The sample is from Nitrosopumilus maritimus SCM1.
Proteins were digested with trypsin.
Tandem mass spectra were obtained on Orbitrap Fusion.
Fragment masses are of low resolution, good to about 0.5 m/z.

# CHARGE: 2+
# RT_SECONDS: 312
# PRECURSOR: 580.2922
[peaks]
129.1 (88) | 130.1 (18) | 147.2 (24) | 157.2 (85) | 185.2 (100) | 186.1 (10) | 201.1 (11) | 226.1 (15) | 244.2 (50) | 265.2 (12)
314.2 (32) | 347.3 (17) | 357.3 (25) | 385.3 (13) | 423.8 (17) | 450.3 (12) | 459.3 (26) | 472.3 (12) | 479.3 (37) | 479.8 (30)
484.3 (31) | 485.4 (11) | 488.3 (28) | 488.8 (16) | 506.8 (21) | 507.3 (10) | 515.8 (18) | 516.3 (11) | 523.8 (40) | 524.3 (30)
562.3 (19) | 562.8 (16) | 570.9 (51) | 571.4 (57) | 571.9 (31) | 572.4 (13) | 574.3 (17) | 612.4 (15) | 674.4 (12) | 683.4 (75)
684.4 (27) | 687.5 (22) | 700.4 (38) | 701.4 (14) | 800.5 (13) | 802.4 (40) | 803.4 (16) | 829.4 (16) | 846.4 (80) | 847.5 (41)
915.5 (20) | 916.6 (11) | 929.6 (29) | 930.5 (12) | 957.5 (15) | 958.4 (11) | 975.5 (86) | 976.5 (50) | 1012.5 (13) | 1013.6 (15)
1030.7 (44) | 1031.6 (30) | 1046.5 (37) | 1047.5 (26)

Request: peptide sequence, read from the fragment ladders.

The neutral mass of the precursor (m/z 580.2922, 2+) is 1158.570 Da.

From the C-terminus, the y series, with water plus one proton (19.018) as its origin:
y1 147.2: +128.2 = K/Q
y3 347.3: +200.1 = a gap that may be A + E, or L/I + S, or T + V (this step gives no order)
y4 484.3: +137.0 = H
y5 612.4: +128.1 = K/Q
y6 683.4: +71.0 = A
y7 846.4: +163.0 = Y
y8 975.5: +129.1 = E
y9 1046.5: +71.0 = A
Between the last y ion and the whole peptide (MH+): 113.1 = L/I

Reading from the N-terminal end, the b series starts at a proton (1.007):
b2 185.2: +184.2 = a gap that may be A + L/I, or P + S (this step gives no order)
b3 314.2: +129.0 = E
b(n) 1013.6: +699.4 = unidentified residues
Remaining mass between the last b ion and MH+ - H2O: 128.0 = K/Q

What the steps support is LAEYA(K/Q)H{200.1}(K/Q); they leave the rest open. Any L could be I.

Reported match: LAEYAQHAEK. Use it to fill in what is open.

200.1: AE, 200.080 by calculation
Calculated mass 1158.567 Da; observed 1158.570 Da.

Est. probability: 0.99
Labelled peaks: 185.2 = b2; 129.1 = y1-H2O; 975.5 = y8; 157.2 = a2; 846.4 = y7; 683.4 = y6; 571.4 = parent-H2O^2+; 976.5 = y8 13C; 847.5 = y7 13C; 523.8 = y9^2+; 1046.5 = y9; 314.2 = b3; 484.3 = y4; 488.3 = y8^2+; 684.4 = y6 13C; 1047.5 = y9 13C; 459.3 = b4-H2O; 147.2 = y1; 347.3 = y3; 423.8 = y7^2+; 829.4 = y7-NH3; 1013.6 = b9; 612.4 = y5; 957.5 = y8-H2O; 485.4 = y4 13C; 507.3 = b9^2+